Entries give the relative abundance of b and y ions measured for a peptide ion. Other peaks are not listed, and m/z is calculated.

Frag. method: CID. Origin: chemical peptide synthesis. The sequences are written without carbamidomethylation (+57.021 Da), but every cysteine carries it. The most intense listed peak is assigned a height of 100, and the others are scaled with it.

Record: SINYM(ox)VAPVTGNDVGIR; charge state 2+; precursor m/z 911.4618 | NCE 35
<pre>
288.203:1 (y2)
315.166:1 (b3)
345.224:3 (y3)
416.220:1 (y8^2+)
444.293:3 (y4)
478.230:1 (b4)
514.280:1 (y10^2+)
559.320:2 (y5)
599.333:1 (y12^2+)
625.265:3 (b5)
672.851:1 (y13^2+)
673.363:2 (y6)
724.333:8 (b6)
730.384:8 (y7)
754.382:4 (y14^2+)
795.371:12 (b7)
811.404:6 (y15^2+)
831.432:21 (y8)
867.946:1 (y16^2+)
892.423:1 (b8)
930.500:1 (y9)
991.492:8 (b9)
1027.553:100 (y10)
1092.539:4 (b10)
1098.590:46 (y11)
1149.561:1 (b11)
1197.659:13 (y12)
1263.604:2 (b12)
1344.694:6 (y13)
1378.631:1 (b13)
1477.699:3 (b14)
1507.757:1 (y14)
1534.721:1 (b15)
1621.800:1 (y15)
1647.805:2 (b16)
</pre>

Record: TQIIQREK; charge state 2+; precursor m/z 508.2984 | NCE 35
<pre>
147.113:1 (y1)
230.114:35 (b2)
276.155:63 (y2)
280.661:1 (y4^2+)
337.203:2 (y5^2+)
343.198:17 (b3)
370.724:27 (b6^2+)
393.745:13 (y6^2+)
432.257:13 (y3)
435.246:6 (b7^2+)
456.282:6 (b4)
457.775:13 (y7^2+)
560.315:22 (y4)
584.340:2 (b5)
673.399:40 (y5)
740.441:100 (b6)
786.483:55 (y6)
869.484:16 (b7)
914.542:1 (y7)
</pre>

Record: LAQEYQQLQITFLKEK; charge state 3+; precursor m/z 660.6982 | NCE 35
<pre>
259.171:1 (y4^2+)
276.155:1 (y2)
313.187:4 (b3)
332.705:1 (y5^2+)
383.229:1 (y6^2+)
404.250:3 (y3)
439.771:3 (y7^2+)
442.230:4 (b4)
503.800:4 (y8^2+)
517.334:1 (y4)
560.342:4 (y9^2+)
605.293:3 (b5)
624.372:12 (y10^2+)
664.403:1 (y5)
688.401:20 (y11^2+)
733.352:2 (b6)
765.451:6 (y6)
769.932:52 (y12^2+)
834.454:100 (y13^2+)
852.970:1 (b14^2+)
861.410:3 (b7)
878.535:4 (y7)
917.491:3 (b15^2+)
934.002:45 (y15^2+)
974.494:1 (b8)
1006.593:2 (y8)
1102.553:1 (b9)
1119.677:1 (y9)
1215.637:1 (b10)
1247.736:1 (y10)
1375.794:1 (y11)
1463.753:1 (b12)
1576.837:1 (b13)
1667.900:1 (y13)
</pre>

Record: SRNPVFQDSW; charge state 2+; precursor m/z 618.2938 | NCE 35
<pre>
205.097:19 (y1)
244.140:9 (b2)
292.129:14 (y2)
351.190:1 (b6^2+)
358.183:15 (b3)
407.156:13 (y3)
415.219:1 (b7^2+)
455.236:2 (b4)
472.733:3 (b8^2+)
516.249:37 (b9^2+)
535.215:36 (y4)
554.305:100 (b5)
574.778:2 (y9^2+)
682.283:70 (y5)
701.373:60 (b6)
781.352:2 (y6)
829.432:49 (b7)
878.404:15 (y7)
944.458:24 (b8)
992.447:10 (y8)
1031.490:47 (b9)
</pre>

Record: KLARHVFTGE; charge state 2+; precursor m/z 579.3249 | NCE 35
<pre>
205.082:7 (y2)
242.186:6 (b2)
306.130:16 (y3)
313.223:3 (b3)
345.166:3 (y6^2+)
353.230:6 (b6^2+)
423.217:5 (y7^2+)
426.764:31 (b7^2+)
453.198:27 (y4)
458.735:7 (y8^2+)
469.325:18 (b4)
477.288:92 (b8^2+)
505.798:100 (b9^2+)
515.277:70 (y9^2+)
552.266:17 (y5)
606.383:13 (b5)
689.325:15 (y6)
705.452:71 (b6)
845.426:18 (y7)
852.520:45 (b7)
916.464:33 (y8)
953.568:2 (b8)
1010.589:7 (b9)
1029.548:27 (y9)
</pre>

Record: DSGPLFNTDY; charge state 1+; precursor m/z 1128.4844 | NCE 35
<pre>
357.140:1 (b4)
398.156:2 (y3)
470.225:8 (b5)
512.199:10 (y4)
617.293:77 (b6)
659.267:26 (y5)
731.336:27 (b7)
772.351:1 (y6)
832.384:44 (b8)
869.404:51 (y7)
926.425:100 (y8)
947.411:73 (b9)
1013.457:9 (y9)
</pre>

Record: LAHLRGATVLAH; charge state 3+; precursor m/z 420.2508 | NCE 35
<pre>
156.077:46 (y1)
170.603:1 (y3^2+)
185.128:14 (b2)
227.114:9 (y2)
270.661:1 (y5^2+)
306.179:1 (y6^2+)
322.187:1 (b3)
324.701:2 (b6^2+)
410.743:12 (b8^2+)
412.741:1 (y8^2+)
435.271:3 (b4)
439.266:8 (y4)
516.819:67 (b10^2+)
537.812:4 (y10^2+)
540.314:11 (y5)
552.338:37 (b11^2+)
573.331:100 (y11^2+)
591.373:1 (b5)
611.351:1 (y6)
648.394:1 (b6)
668.373:5 (y7)
719.431:3 (b7)
820.479:3 (b8)
824.474:1 (y8)
919.547:22 (b9)
937.558:1 (y9)
1032.631:1 (b10)
</pre>

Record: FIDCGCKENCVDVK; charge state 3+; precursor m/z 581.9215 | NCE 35
<pre>
181.108:1 (y3^2+)
230.642:1 (y4^2+)
246.181:7 (y2)
261.160:6 (b2)
310.657:1 (y5^2+)
361.208:1 (y3)
376.187:3 (b3)
432.200:1 (y7^2+)
441.186:1 (b7^2+)
460.277:2 (y4)
496.247:1 (y8^2+)
505.707:2 (b8^2+)
536.217:2 (b4)
562.729:1 (b9^2+)
576.263:1 (y9^2+)
593.239:1 (b5)
604.774:5 (y10^2+)
620.307:2 (y5)
642.744:2 (b10^2+)
684.789:6 (y11^2+)
692.278:1 (b11^2+)
734.350:5 (y6)
742.302:100 (y12^2+)
749.792:29 (b12^2+)
753.269:1 (b6)
798.844:7 (y13^2+)
799.326:7 (b13^2+)
863.393:1 (y7)
881.364:1 (b7)
991.488:1 (y8)
1010.407:1 (b8)
1124.450:1 (b9)
</pre>

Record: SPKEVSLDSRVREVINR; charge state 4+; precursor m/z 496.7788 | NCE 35
<pre>
145.085:1 (y2^2+)
157.097:17 (b3^2+)
175.119:35 (y1)
185.092:27 (b2)
221.618:2 (b4^2+)
251.161:18 (y4^2+)
262.824:1 (y6^3+)
271.153:3 (b5^2+)
289.162:27 (y2)
313.187:20 (b3)
314.669:20 (b6^2+)
315.682:15 (y5^2+)
367.196:17 (b10^3+)
393.733:10 (y6^2+)
400.219:10 (b11^3+)
402.246:26 (y3)
428.724:9 (b8^2+)
442.230:52 (b4)
443.267:41 (y7^2+)
452.928:39 (y11^3+)
472.240:24 (b9^2+)
481.939:35 (y12^3+)
501.314:8 (y4)
521.317:19 (y8^2+)
528.290:9 (b14^3+)
541.298:43 (b5)
550.291:21 (b10^2+)
565.984:30 (b15^3+)
603.999:13 (b16^3+)
622.347:13 (y10^2+)
628.330:50 (b6)
630.357:44 (y5)
677.875:27 (b12^2+)
678.889:6 (y11^2+)
722.405:7 (y12^2+)
741.414:16 (b7)
742.397:12 (b13^2+)
786.458:1 (y6)
836.460:1 (y14^2+)
848.473:2 (b15^2+)
856.441:100 (b8)
885.526:1 (y7)
</pre>